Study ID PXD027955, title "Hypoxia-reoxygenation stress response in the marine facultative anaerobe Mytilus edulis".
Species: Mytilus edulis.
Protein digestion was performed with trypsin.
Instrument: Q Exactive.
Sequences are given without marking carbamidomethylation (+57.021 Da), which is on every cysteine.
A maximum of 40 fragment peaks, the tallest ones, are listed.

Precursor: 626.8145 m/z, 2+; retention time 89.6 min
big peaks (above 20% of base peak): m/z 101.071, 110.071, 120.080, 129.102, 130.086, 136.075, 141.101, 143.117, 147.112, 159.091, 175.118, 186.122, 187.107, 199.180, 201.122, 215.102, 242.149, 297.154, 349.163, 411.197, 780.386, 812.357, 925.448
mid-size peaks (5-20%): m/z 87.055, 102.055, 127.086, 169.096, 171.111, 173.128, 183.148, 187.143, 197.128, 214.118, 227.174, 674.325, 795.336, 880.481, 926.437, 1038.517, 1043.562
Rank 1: DVILQNYMEK - highly likely
Error: -2.0 ppm
Share of listed intensity explained: 40%
Precursor neutral mass: 1251.614 Da
Stretches of unproven order: D1-V2, Q5-E9
Fragment assignments: [(87.055, "immonium N"), (101.071, "immonium Q"), (102.055, "immonium E"), (129.102, "y(1)-H2O"), (130.086, "y(1)-NH3"), (136.075, "immonium Y"), (147.112, "y(1)"), (187.107, "a(2)"), (215.102, "b(2)"), (795.336, "y(6)-NH3"), (812.357, "y(6)"), (925.448, "y(7)"), (1038.517, "y(8)")]